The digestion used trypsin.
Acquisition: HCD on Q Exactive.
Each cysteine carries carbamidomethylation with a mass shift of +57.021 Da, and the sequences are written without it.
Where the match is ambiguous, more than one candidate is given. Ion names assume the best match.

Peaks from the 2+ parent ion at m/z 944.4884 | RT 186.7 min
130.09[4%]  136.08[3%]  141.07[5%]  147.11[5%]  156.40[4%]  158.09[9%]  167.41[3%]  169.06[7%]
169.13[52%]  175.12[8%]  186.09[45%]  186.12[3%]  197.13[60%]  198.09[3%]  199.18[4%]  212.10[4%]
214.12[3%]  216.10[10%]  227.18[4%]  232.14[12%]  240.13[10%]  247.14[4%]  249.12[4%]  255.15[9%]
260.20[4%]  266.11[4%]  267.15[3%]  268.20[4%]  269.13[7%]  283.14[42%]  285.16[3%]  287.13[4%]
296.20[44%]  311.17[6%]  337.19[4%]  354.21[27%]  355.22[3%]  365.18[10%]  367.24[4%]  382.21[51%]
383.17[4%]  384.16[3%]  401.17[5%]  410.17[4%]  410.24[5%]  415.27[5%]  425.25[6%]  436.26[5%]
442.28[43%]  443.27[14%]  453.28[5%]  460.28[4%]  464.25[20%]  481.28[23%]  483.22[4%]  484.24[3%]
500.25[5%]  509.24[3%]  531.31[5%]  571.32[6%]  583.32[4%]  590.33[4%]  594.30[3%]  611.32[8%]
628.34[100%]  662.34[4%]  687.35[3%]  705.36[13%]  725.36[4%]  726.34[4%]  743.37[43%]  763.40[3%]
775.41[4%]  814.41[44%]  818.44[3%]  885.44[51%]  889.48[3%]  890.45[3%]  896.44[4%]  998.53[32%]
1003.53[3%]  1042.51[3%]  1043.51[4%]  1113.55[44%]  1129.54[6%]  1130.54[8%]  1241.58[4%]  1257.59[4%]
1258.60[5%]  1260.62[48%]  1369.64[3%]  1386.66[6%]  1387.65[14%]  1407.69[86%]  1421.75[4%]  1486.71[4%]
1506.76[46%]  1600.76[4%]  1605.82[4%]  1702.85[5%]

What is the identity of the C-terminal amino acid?
Arginine, R.

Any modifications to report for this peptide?
Yes - deamidation on N12.

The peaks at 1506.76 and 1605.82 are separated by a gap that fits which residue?
Gap of 99.06 observed, consistent with residue mass 99.07 for valine (V).

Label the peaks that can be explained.
628.34 b6, 1407.69 y13, 197.13 PV internal, 169.13 PV-CO internal, 382.21 b4, 885.44 y9, 1260.62 b12, 1506.76 y14, 186.09 b2, 296.20 PVV internal, 1113.55 y11, 814.41 y8, 743.37 y7, 442.28 y4, 283.14 b3, 998.53 y10, 354.21 a4, 481.28 b5, 464.25 b5-NH3, 705.36 PVVFFD internal, 232.14 y2, 365.18 b4-NH3, 158.09 a2, 255.15 a3, 611.32 b6-NH3, 175.12 y1, 169.06 b2-NH3, 311.17 NPV internal, 571.32 y5, 425.25 y4-NH3, 410.24 NPVV internal, 453.28 a5, 247.14 VF internal, 726.34 y7-NH3, 590.33 PVVFF internal, 410.17 FFD internal, 725.36 y7-H2O, 775.41 b7, 1605.82 y15, 212.10 NP internal, 266.11 b3-NH3, 509.24 VFFD internal, 1003.53 b9

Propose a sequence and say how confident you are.
ANPVVFFDIAAN(+0.98)GEPLGR (prob. 99%)

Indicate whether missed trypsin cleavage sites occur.
Zero missed sites.